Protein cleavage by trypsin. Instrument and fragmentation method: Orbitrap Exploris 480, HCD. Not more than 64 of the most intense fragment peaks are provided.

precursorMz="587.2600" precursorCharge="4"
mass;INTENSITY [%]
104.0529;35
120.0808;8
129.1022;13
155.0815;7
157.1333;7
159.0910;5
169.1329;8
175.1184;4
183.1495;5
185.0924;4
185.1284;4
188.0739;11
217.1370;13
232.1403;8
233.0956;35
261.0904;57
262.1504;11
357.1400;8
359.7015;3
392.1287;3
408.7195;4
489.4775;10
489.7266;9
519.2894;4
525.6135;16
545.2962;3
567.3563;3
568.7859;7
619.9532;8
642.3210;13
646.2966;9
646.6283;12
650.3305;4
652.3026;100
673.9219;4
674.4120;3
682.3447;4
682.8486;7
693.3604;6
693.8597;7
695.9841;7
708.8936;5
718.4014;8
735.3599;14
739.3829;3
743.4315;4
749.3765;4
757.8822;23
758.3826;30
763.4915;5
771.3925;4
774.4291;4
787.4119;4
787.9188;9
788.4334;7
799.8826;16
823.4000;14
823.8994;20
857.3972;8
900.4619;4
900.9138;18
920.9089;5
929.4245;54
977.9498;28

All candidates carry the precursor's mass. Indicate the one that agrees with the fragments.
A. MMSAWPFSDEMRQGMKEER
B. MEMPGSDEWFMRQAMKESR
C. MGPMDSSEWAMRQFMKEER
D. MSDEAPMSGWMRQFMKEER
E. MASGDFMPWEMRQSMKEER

The answer is B. How many b and y ions does each candidate match? 1 for A, 17 for B, 1 for C, 1 for D and 1 for E.

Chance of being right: 99%
Annotation:
ion	m/z
immonium M	104.0529
immonium F	120.0808
int. PG	155.0815
immonium W	159.0910
y1+	175.1184
a2+	233.0956
b2+	261.0904
y2+	262.1504
int. PGSD	357.1400
b3+	392.1287
y16++++	489.4775
y16++++ M+1	489.7266
y4+	519.2894
y9++	568.7859
y15+++	619.9532
y10++	642.3210
y5+	650.3305
y16+++	652.3026
y17+++	695.9841
y11++	735.3599
y12++	799.8826
y13++	857.3972
y14++	900.9138
y15-NH3++	920.9089
y15++	929.4245
y16++	977.9498